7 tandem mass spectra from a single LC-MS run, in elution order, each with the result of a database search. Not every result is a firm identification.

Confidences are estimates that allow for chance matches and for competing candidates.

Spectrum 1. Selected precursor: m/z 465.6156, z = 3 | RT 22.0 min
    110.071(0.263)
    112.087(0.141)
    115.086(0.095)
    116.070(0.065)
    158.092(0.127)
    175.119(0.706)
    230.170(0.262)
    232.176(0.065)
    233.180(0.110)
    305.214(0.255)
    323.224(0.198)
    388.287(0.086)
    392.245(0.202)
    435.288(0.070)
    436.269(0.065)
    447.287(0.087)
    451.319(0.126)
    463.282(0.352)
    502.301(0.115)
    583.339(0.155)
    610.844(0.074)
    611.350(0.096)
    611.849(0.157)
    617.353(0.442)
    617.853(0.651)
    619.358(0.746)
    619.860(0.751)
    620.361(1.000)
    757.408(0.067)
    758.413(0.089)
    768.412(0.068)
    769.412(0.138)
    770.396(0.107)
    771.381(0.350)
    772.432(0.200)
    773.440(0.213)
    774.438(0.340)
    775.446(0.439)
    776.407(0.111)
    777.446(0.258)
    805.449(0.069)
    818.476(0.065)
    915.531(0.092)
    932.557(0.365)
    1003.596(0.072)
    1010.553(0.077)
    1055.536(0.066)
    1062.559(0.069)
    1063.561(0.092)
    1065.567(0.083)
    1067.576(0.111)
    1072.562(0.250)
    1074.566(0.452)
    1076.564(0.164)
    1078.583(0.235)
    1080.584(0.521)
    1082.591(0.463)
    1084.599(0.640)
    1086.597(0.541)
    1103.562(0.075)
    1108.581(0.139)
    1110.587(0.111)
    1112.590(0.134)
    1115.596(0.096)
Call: [TMTpro]-SAPGGGGK[TMTpro]R
How sure: high
Intensity explained: 20% | Species: Homo sapiens
Annotated peaks:
y1	175.12
b4	617.35
y7	932.56
b2	463.28
tag ion	305.21
b1	392.25
imm. R-NH3	112.09
y1-NH3	158.09
y8^2	502.30
y7-NH3	915.53
y8	1003.60
a2	435.29
y6-NH3	818.48

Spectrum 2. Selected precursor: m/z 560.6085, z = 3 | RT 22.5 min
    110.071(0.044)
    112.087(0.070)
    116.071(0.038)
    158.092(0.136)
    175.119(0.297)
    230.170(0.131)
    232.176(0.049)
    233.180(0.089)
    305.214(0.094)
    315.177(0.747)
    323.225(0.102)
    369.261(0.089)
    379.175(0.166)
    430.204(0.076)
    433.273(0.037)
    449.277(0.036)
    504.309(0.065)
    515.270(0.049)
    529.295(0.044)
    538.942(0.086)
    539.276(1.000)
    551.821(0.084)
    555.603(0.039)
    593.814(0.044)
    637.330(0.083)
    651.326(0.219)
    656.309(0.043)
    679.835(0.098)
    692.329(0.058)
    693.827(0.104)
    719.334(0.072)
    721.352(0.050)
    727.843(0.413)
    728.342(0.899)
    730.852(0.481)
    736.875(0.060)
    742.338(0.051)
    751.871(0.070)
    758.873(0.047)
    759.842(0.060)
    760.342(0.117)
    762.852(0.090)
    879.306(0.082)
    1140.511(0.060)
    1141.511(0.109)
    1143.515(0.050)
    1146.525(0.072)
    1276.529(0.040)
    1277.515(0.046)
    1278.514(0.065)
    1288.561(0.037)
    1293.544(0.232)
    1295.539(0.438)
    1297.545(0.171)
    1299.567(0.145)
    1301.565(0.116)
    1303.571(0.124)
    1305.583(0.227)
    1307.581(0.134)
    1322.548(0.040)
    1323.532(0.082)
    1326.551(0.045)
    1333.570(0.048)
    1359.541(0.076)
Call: [TMTpro]-K[TMTpro]C[Carbamidomethyl]C[Carbamidomethyl]EDGM[Oxidation]R
How sure: fairly high
Intensity explained: 35%
Annotated peaks:
precursor-CH4SO^3	539.28
y3-CH4SO	315.18
y1	175.12
b5^2	651.33
y3	379.18
y1-NH3	158.09
b6^2	679.84
tag ion	305.21
b1^2	369.26
y7-CH4SO	879.31
y4-CH4SO	430.20
imm. R-NH3	112.09
b4^2	593.81
b3^2	529.30
b2^2	449.28

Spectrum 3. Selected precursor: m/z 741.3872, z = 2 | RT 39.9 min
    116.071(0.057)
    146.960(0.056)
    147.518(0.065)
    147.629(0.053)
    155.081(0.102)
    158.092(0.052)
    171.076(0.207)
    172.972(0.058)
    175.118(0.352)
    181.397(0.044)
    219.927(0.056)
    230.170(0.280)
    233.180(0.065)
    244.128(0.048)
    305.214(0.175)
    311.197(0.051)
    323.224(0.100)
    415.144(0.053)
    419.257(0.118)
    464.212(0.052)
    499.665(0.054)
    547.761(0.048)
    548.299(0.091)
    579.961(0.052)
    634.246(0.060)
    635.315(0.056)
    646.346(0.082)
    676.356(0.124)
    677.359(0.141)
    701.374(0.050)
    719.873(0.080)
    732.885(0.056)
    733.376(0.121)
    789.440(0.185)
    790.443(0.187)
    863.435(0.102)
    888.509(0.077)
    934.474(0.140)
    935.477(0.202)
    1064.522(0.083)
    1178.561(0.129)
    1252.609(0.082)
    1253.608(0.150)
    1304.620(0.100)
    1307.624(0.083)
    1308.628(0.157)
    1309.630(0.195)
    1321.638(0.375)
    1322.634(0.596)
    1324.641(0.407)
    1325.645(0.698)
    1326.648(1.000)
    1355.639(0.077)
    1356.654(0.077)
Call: [TMTpro]-NEAGIVSC[Carbamidomethyl]TAR
How sure: fairly high
Intensity explained: 20%
Annotated peaks:
y1	175.12
b5 M+1	790.44
b5	789.44
tag ion	305.21
y9	934.47
b4	676.36
b1	419.26
y8	863.44
b2	548.30
b6	888.51
y1-NH3	158.09

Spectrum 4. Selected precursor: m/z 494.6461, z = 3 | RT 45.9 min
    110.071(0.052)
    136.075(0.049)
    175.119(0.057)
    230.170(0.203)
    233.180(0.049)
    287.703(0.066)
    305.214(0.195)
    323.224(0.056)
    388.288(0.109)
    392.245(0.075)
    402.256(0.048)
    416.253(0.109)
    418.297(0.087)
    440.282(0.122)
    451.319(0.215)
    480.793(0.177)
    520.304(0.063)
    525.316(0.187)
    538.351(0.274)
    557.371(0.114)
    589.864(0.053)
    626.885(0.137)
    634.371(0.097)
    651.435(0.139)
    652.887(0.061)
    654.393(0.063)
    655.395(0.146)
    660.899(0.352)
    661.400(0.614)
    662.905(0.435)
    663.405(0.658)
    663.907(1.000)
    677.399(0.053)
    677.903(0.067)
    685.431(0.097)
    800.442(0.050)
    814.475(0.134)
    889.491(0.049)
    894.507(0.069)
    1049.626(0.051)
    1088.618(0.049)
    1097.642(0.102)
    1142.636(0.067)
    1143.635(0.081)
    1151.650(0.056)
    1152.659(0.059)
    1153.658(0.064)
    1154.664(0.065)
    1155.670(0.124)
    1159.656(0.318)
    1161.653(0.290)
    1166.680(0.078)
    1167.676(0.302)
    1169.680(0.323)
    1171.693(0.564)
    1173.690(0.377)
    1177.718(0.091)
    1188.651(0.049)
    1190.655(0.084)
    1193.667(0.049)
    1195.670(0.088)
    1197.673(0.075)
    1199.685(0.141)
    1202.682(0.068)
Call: [TMTpro]-LRQELSK[TMTpro]
How sure: medium
Not ruled out: [TMTpro]-IRQELSK[TMTpro] [very low]
I/L variants: identical fragment masses.
Annotated peaks (best match):
y2	538.35
y1	451.32
tag ion	305.21
y3	651.44
b4-NH3	814.48
b2-NH3	557.37
b4^2	416.25
b3-NH3	685.43
b1	418.30
b2^2	287.70

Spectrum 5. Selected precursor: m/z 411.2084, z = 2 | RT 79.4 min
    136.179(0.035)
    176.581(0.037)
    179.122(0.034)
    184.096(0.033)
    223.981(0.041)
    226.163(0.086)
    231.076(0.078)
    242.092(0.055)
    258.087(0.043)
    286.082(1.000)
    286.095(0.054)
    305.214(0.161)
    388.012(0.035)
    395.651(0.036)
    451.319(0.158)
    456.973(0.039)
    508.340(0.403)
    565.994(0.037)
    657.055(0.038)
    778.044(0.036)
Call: unidentified

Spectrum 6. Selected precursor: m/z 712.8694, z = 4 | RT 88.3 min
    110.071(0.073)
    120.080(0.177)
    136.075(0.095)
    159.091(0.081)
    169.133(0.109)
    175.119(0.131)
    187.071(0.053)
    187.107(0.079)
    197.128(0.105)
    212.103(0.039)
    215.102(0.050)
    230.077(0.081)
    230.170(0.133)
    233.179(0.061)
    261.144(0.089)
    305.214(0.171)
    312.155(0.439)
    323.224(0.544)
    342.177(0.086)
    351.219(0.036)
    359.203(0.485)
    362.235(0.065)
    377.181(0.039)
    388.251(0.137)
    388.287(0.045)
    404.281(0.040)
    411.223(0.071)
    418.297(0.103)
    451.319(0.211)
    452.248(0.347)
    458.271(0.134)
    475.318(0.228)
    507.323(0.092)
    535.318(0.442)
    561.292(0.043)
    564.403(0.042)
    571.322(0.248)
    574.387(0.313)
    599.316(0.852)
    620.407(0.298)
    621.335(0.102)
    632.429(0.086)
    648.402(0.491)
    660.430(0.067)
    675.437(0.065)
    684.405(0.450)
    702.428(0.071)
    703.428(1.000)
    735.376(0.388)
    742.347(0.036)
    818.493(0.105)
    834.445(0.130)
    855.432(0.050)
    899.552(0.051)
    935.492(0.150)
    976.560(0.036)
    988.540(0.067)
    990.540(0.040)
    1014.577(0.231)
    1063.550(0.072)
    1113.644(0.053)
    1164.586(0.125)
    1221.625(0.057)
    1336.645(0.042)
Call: [TMTpro]-GLVEPVDVVDNADGTQTVNYVPSR
How sure: high
Intensity explained: 42% | Species: Homo sapiens
Annotated peaks:
b4	703.43
y3	359.20
internal PVD	312.16
y6	735.38
b3	574.39
b7	1014.58
b2	475.32
tag ion	305.21
y8	935.49
y4	458.27
y1	175.12
y7	834.45
y5	621.34
imm. Y	136.08
y3-NH3	342.18
y9	1063.55
internal PVDV	411.22
a4	675.44
b1	362.24
y11	1221.63
b8	1113.64
b6	899.55
y12	1336.65
internal VNY	377.18

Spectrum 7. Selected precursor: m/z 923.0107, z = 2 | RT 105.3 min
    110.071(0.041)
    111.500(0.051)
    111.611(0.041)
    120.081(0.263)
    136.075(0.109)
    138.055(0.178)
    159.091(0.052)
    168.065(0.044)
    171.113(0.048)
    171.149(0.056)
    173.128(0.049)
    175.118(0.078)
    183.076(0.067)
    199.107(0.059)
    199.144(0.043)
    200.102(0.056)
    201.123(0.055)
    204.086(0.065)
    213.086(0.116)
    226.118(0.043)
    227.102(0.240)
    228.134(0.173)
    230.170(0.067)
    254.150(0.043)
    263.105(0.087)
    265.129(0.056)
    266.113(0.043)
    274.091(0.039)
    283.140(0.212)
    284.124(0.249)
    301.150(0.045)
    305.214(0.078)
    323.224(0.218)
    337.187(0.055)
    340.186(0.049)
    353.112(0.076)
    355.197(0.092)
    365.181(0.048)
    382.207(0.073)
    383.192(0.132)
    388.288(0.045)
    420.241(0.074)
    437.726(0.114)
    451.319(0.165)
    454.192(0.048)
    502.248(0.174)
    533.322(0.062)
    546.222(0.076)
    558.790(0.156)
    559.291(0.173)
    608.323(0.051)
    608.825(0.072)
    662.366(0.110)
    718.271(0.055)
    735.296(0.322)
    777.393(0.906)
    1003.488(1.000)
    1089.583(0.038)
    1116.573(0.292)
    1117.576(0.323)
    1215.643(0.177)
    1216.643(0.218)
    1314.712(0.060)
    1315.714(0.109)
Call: [TMTpro]-DIEDPEIVVQATVL
How sure: fairly high
Intensity explained: 43% | Species: Homo sapiens
Annotated peaks:
b6	1003.49
b4	777.39
b7 M+1	1117.58
b7	1116.57
b8 M+1	1216.64
internal QAT-H2O	283.14
b8	1215.64
b3	662.37
tag ion	305.21
b1	420.24
b2	533.32
b9	1314.71
internal PEI	340.19
internal QAT	301.15

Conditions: The sample material stems from Homo sapiens. Proteins were proteolysed with trypsin. The mass spectrometer used was Orbitrap Exploris 480, with HCD as the fragmentation method.